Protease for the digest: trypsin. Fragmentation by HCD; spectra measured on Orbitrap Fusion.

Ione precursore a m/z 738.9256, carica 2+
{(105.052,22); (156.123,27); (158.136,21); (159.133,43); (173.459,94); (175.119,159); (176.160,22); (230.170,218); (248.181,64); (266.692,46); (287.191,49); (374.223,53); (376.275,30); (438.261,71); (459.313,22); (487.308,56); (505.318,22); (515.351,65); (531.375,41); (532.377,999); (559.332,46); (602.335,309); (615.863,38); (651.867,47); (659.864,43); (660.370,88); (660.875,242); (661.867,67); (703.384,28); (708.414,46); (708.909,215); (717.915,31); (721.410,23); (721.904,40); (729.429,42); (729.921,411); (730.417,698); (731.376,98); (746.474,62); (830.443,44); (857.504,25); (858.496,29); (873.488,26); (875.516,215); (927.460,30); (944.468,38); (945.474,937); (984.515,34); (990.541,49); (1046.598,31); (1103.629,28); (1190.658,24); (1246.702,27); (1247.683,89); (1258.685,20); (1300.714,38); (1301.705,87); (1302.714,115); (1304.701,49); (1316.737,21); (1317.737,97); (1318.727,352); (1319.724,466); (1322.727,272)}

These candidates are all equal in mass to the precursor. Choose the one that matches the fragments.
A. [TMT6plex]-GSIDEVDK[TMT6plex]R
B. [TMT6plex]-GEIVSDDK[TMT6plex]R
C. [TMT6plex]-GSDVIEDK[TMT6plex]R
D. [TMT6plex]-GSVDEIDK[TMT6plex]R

Option: A; peptide: [TMT6plex]-GSIDEVDK[TMT6plex]R. The b and y ion matches total 16 for A, 8 for B, 10 for C and 10 for D.

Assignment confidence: 99%
What each peak is: y1 at 175.119, cleaved tag at 230.170, b1 at 287.191, b2 at 374.223, y5^2 at 438.261, a3 at 459.313, b3 at 487.308, y2-NH3 at 515.351, y2 at 532.377, b4 at 602.335, b8^2 at 651.867, a5 at 703.384, precursor-H2O^2 at 729.921, precursor-NH3^2 at 730.417, b5 at 731.376, y4 at 746.474, b6 at 830.443, y5-H2O at 857.504, y5-NH3 at 858.496, y5 at 875.516, b7-H2O at 927.460, b7 at 945.474, y6 at 990.541, y7 at 1103.629, y8 at 1190.658